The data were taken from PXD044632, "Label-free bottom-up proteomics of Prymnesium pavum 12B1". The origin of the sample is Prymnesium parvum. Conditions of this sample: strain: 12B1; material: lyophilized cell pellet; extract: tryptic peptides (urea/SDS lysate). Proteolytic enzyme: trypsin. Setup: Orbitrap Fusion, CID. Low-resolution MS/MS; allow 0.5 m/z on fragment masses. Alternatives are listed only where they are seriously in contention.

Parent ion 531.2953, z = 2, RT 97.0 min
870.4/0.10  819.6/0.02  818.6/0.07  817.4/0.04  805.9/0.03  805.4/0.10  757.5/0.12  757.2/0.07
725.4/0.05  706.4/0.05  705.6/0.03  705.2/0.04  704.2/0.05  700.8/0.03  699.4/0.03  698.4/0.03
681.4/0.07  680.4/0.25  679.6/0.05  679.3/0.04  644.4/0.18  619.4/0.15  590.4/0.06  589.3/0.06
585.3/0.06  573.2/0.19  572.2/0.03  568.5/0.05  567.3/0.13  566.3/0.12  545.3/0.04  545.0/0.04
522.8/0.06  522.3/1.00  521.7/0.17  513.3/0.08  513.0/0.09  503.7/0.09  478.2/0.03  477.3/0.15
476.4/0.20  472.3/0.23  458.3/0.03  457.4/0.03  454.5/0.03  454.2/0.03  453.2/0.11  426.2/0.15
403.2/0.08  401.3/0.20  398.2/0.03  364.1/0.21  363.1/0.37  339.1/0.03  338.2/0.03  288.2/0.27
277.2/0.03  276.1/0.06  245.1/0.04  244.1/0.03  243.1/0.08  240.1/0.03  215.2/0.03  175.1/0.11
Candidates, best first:
  QQWFALIR (99%)
Mods: none
Chemical formula: C51H76N14O11
Calculated mass: 1060.5818 Da
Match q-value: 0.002
Protein match: FAD-binding domain-containing protein (AB1Y20_014812, A0AB34IBZ7)
Position in protein: 411-418
Protein's organism: Prymnesium parvum
Identified fragments: 522.3 is prec-H2O++, 288.2 is y2+, 472.3 is y4+, 401.3 is y3+, 573.2 is b4-NH3+, 619.4 is y5+, 426.2 is b3-NH3+, 175.1 is y1+, 870.4 is b7-NH3+, 805.4 is y6+, 403.2 is y6++, 590.4 is b4+, 240.1 is b2-NH3+, 572.2 is b4-H2O+